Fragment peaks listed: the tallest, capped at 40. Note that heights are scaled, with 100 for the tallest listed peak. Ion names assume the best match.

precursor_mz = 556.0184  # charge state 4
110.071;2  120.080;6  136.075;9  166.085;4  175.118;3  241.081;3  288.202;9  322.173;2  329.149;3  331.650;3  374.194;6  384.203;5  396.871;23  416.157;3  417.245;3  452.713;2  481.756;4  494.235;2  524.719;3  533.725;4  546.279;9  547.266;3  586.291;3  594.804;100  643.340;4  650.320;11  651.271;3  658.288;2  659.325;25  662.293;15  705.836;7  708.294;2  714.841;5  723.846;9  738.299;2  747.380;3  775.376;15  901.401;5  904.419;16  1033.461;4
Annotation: 594.804 = y9++, 659.325 = y10++, 396.871 = y9+++, 904.419 = b7, 775.376 = b6, 662.293 = b5, 650.320 = y10-H2O++, 288.202 = y2, 723.846 = y11++, 136.075 = immonium Y, 120.080 = immonium F, 384.203 = b3, 714.841 = y11-H2O++, 481.756 = y7++, 643.340 = y5, 1033.461 = b8, 416.157 = internal-HYD, 331.650 = b5++, 417.245 = y3, 586.291 = y9-NH3++, 747.380 = a6, 175.118 = y1, 547.266 = b4, 110.071 = immonium H, 322.173 = y5++, 452.713 = b7++
Likeliest peptide: FVHYDLEEPERYPEELR
Estimated confidence: 99%
PTMs: none
Formula: C101H145N25O32
Calculated mass: 2220.0487 Da
Mass error: -1.9 ppm
Intensity explained: 84%
Bonds covered: 11 of 16
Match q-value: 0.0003
Residues whose order the peaks leave open: F1-H3, P9-E10, R11-Y12, P13-E14

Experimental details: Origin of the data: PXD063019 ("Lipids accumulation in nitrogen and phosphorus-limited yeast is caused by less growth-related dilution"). Species in the dataset: Yarrowia lipolytica and Rhodotorula toruloides. Recorded for this sample: strain: IFO0880; material: cells; method: label-free data-dependent acquisition, Orbitrap Fusion Lumos. Proteolysis was carried out with trypsin. Peptides were fragmented with HCD.